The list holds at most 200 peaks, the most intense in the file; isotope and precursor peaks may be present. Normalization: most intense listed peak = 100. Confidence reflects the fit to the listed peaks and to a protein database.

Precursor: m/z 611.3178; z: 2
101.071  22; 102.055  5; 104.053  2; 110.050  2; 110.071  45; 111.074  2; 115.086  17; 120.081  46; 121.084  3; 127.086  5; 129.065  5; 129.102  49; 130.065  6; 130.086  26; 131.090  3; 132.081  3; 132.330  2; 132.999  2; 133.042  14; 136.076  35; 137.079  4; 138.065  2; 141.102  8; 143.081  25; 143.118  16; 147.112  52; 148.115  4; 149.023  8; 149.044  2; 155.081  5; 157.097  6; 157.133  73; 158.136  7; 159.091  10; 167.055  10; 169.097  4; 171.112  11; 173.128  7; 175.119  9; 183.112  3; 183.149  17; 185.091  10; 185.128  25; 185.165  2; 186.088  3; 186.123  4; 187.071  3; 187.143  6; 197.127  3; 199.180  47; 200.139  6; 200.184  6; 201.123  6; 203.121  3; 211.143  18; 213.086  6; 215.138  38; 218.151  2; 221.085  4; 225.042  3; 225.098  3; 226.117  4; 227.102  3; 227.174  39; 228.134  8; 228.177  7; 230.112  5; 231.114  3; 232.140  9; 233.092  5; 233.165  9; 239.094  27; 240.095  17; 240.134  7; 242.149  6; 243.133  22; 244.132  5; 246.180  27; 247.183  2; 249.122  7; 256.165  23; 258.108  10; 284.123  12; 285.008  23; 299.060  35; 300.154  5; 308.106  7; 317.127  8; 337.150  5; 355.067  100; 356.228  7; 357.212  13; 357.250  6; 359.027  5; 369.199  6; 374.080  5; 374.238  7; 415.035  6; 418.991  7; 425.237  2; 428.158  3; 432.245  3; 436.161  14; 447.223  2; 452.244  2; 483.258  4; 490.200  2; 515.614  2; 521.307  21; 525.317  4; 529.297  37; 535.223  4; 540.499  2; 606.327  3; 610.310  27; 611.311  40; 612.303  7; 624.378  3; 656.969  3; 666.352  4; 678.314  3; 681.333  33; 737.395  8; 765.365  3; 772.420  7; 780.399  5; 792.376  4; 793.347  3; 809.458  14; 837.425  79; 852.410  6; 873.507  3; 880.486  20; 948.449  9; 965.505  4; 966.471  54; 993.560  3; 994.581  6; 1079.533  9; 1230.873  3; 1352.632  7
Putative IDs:
1) AAIEGVC(+57.02)FQVK	99%
Mods: carbamidomethylation on C7
Error: -1.1 ppm
Bond coverage: 9 of 10
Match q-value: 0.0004
From protein: glycerol kinase (DASC09_035780, A0AAV5QQ15)
Protein positions: 462-472
Residues whose order the peaks leave open: none
Peak identities: 101.071 imm. Q | 102.055 imm. E | 115.086 a2+ | 120.081 imm. F | 121.084 imm. F M+1 | 129.102 y1-H2O+ | 130.086 y1-NH3+ | 131.090 y1-NH3+ M+1 | 133.042 imm. C(cam) | 143.081 b2+ | 147.112 y1+ | 148.115 y1+ M+1 | 246.180 y2+ | 247.183 y2+ M+1 | 256.165 b3+ | 300.154 int(IEG) | 317.127 int(GVC(+57.02)) | 356.228 y3-H2O+ | 357.212 y3-NH3+ | 374.238 y3+ | 436.161 int(C(+57.02)FQ) | 521.307 y4+ | 681.333 y5+ | 780.399 y6+ | 837.425 y7+ | 948.449 y8-H2O+ | 966.471 y8+

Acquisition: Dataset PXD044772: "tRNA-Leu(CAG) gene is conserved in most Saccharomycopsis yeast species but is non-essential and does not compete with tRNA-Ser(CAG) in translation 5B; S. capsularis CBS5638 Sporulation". Sample source (organism): Saccharomycopsis capsularis. The study asks whether the conserved tRNA-Leu(CAG) gene in Saccharomycopsis yeasts causes CUG codons to be read as leucine as well as serine, especially during meiosis and sporulation. This dataset holds label-free proteomics of sporulating Saccharomycopsis capsularis CBS5638 cultures, processed either as column-fractionated peptides or as whole cell lysates. The aim is to detect which amino acid is found at CUG codon sites. Cells from sporulation plates (YM agar, 25°C, 24 days) lysed and digested with LysC/trypsin using the Preomics iST kit, with or without iST column fractionation; C18 nanoLC (60 or 180 min) on Q Exactive, data-dependent top-12 HCD. Sample conditions: strain: CBS5638; material: cells; treatment: sporulation; time: 24 days; medium: YM agar. The digesting enzyme was trypsin. The peptides were measured on Q Exactive. Fragments with a clear isotope pattern were recalculated as singly charged ions.